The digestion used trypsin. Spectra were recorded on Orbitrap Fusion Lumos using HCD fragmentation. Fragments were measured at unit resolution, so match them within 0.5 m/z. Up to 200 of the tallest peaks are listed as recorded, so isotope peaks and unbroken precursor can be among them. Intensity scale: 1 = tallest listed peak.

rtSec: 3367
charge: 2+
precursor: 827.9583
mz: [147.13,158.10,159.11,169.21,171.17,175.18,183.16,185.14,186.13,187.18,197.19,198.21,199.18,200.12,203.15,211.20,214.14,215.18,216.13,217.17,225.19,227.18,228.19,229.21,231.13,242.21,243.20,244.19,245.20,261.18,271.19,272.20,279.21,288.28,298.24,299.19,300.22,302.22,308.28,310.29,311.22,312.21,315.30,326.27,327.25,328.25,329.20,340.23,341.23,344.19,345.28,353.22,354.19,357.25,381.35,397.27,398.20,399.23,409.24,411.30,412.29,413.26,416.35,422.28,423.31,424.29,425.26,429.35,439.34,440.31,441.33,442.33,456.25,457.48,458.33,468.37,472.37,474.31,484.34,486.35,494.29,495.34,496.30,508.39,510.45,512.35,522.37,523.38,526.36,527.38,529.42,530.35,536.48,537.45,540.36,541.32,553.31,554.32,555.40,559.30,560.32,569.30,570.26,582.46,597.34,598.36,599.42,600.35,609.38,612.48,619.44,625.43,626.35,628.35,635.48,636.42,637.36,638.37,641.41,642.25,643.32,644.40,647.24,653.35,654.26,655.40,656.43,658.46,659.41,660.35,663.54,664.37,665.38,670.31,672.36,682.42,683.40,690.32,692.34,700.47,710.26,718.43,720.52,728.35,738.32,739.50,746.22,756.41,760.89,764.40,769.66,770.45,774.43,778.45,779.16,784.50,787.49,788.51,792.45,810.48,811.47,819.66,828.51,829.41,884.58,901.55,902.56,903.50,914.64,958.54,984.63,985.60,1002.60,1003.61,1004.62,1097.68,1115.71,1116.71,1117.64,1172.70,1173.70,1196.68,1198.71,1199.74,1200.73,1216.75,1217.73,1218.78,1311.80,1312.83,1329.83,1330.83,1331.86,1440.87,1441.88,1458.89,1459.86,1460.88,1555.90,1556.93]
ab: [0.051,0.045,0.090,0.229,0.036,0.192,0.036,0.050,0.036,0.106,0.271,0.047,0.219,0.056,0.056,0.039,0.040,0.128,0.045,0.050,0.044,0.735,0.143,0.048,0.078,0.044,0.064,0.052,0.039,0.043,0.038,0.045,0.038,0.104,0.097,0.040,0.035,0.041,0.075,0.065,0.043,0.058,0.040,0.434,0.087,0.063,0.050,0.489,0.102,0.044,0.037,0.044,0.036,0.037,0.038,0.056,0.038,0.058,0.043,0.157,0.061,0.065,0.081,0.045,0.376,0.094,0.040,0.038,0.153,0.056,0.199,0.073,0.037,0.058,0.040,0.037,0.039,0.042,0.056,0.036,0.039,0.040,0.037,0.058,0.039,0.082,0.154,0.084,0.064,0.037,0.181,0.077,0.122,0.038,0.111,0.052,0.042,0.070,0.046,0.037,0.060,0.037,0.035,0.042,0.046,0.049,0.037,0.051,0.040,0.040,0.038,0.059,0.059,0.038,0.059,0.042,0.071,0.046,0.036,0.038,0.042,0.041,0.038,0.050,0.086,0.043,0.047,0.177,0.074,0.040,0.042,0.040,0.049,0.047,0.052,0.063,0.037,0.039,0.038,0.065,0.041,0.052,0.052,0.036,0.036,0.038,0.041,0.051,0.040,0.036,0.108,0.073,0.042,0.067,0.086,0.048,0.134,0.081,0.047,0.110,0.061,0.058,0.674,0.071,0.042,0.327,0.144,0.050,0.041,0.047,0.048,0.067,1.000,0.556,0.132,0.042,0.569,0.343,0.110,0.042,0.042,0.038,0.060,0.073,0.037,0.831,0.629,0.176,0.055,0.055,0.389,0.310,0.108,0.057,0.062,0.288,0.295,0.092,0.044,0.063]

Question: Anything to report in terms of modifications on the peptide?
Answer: No reportable modification.

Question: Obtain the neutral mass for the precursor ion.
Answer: Mass (neutral) 1653.902 Da, computed as (m/z − 1.00728) × 2.

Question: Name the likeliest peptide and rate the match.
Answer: VPELTITNEELQLR
Est. probability: 0.99
Alternative assignments: none close

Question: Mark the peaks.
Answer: 175.18 is y1; 288.28 is y2; 416.35 is y3; 529.42 is y4; 658.46 is y5; 787.49 is y6; 901.55 is y7; 1002.60 is y8; 1115.71 is y9; 1216.75 is y10; 1329.83 is y11; 1458.89 is y12; 1555.90 is y13; 197.19 is b2; 326.27 is b3; 439.34 is b4; 540.36 is b5; 641.41 is y5-17; 984.63 is y8-18; 985.60 is y8-17; 1097.68 is y9-18; 1198.71 is y10-18; 1199.74 is y10-17; 1311.80 is y11-18; 1440.87 is y12-18; 308.28 is b3-18; 522.37 is b5-18; 635.48 is b6-18; 169.21 is a2; 298.24 is a3; 411.30 is a4; 625.43 is a6; 512.35 is a5 or y4-17; 440.31 is b4+i; 530.35 is y4+i; 541.32 is b5+i; 659.41 is y5+i; 788.51 is y6+i; 902.56 is y7+i; 1003.61 is y8+i; 1116.71 is y9+i; 1200.73 is y10-17+i; 1217.73 is y10+i; 1330.83 is y11+i; 1459.86 is y12+i

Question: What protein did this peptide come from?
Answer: Uncharacterized protein (Tb07.27E10.330, Q57ZH8), residues 304 to 317.

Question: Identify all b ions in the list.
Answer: b2, b3, b4 and b5.

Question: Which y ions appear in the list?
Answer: y1, y2, y3, y4, y5, y6, y7, y8, y9, y10, y11, y12 and y13.

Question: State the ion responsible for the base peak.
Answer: m/z: 1002.60 | Ion: y8 | Description: the last 8 residues (TNEELQLR), charge 1+